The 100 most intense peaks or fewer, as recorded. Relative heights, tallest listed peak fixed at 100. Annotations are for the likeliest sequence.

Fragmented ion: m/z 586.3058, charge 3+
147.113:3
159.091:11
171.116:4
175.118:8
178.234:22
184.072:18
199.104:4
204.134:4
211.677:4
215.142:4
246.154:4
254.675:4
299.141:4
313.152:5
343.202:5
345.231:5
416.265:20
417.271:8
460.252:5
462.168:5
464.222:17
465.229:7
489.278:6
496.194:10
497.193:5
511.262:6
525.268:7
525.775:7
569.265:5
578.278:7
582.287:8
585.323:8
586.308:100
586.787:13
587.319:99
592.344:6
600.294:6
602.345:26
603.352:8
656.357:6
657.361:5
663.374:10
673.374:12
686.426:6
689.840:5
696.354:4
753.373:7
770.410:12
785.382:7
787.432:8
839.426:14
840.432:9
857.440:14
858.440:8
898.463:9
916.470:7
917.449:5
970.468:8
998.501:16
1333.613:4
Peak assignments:
| m/z | ion |
|---|---|
| 175.118 | y1 +R |
| 246.154 | y2 +A |
| 416.265 | y4 +GL |
| 602.345 | y5 +W |
| 673.374 | y6 +A |
| 787.432 | y7 +N |
| 916.470 | y8 +E |
| 199.104 | b2 +TP |
| 600.294 | b6 |
| 970.468 | b9 +IQE |
| 656.357 | y6-NH3 |
| 898.463 | y8-H2O |
| 582.287 | b6-H2O |
| 696.354 | b7-NH3 |
| 171.116 | a2 |
| 159.091 | imm. W |
| 417.271 | y4 13C |
| 603.352 | y5 13C |
Potential peptides: {"TPSNLSIQENAWGLAR": "99%"}
Molecular formula: C76H121N23O25 | Theoretical neutral mass: 1755.8904 Da | Matched intensity: 24% | Cleavages seen: 9 of 15 | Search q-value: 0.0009 | Peptide ends: one end was not made by the enzyme | Residues the ladder does not order: T1-P2, S3-S6, I7-Q8, G13-L14

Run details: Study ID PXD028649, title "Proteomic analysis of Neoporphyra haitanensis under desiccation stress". Species of origin: Pyropia haitanensis. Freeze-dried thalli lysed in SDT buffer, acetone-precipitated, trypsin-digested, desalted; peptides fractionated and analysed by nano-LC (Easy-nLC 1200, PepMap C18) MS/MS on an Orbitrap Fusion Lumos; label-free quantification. Sample details: material: thalli; treatment: desiccation to 5% relative water content. The proteins had been digested by trypsin. Measured on Orbitrap Fusion Lumos (HCD).